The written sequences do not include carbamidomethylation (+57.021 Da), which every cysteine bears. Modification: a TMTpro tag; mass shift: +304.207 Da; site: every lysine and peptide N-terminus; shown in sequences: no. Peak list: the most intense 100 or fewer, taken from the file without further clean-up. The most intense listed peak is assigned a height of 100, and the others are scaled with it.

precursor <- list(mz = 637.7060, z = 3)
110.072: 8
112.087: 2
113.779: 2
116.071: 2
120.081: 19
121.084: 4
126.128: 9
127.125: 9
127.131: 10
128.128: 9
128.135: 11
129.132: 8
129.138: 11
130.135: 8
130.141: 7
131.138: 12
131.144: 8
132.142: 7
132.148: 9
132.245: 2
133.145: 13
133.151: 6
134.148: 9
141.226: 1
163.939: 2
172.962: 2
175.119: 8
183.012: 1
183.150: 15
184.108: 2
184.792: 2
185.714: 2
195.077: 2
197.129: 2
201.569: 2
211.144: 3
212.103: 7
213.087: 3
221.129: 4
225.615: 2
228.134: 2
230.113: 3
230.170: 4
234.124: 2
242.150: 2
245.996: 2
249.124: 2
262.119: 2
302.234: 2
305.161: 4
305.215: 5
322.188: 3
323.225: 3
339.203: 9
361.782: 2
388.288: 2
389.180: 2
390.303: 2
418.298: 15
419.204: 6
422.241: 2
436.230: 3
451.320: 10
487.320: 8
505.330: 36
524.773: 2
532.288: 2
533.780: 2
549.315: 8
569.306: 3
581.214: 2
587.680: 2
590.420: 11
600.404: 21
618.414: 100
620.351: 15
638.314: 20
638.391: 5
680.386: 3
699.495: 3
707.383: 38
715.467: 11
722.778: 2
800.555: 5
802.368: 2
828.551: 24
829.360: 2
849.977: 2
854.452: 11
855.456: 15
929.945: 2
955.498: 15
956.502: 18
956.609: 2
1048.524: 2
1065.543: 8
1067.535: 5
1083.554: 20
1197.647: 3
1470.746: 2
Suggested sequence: ISLPIQTFSAINFR
Estimated probability: 99%
PTMs: only the fixed ones; Formula: C83[13C]7H144N20[15N]2O23; Monoisotopic mass: 1910.0950 Da; Mass error: +0.6 ppm; Cleavages seen: 13 of 13; Neutral mass: 1910.096 Da
Explained peaks: 112.087 [imm R-NH3], 120.081 [imm F], 121.084 [imm F 13C], 126.128 [tag reporter], 127.125 [tag reporter], 127.131 [tag reporter], 128.128 [tag reporter], 128.135 [tag reporter], 129.132 [tag reporter], 129.138 [tag reporter], 130.135 [tag reporter], 130.141 [tag reporter], 131.138 [tag reporter], 131.144 [tag reporter], 132.142 [tag reporter], 132.148 [tag reporter], 133.145 [tag reporter], 133.151 [tag reporter], 134.148 [tag reporter], 175.119 [y1], 183.150 [internal LP-CO], 211.144 [internal LP], 212.103 [internal QT-H2O], 221.129 [internal TF-CO], 228.134 [internal IN], 230.113 [internal QT], 234.124 [internal NF-CO], 242.150 [internal IQ], 249.124 [internal TF], 262.119 [internal NF], 305.161 [y2-NH3], 305.215 [intact tag], 322.188 [y2], 339.203 [internal PIQ], 390.303 [a1], 418.298 [b1], 419.204 [y3-NH3], 436.230 [y3], 487.320 [b2-H2O], 505.330 [b2], 532.288 [y4-NH3], 549.315 [y4], 590.420 [a3], 600.404 [b3-H2O], 618.414 [b3], 620.351 [y5], 707.383 [y6], 715.467 [b4], 800.555 [a5], 828.551 [b5], 854.452 [y7], 955.498 [y8], 956.502 [y8 13C], 956.609 [b6], 1065.543 [y9-H2O], 1083.554 [y9]

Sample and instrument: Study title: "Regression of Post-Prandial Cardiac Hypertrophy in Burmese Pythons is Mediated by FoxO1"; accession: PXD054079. Derived from Python bivittatus. Recorded for this sample: material: heart ventricle tissue; mixed: pooled feeding timepoints (TMT multiplex). The digesting enzyme was trypsin. Instrument used: Q Exactive HF-X. Charge deconvolution was applied to those fragments whose charge was readable.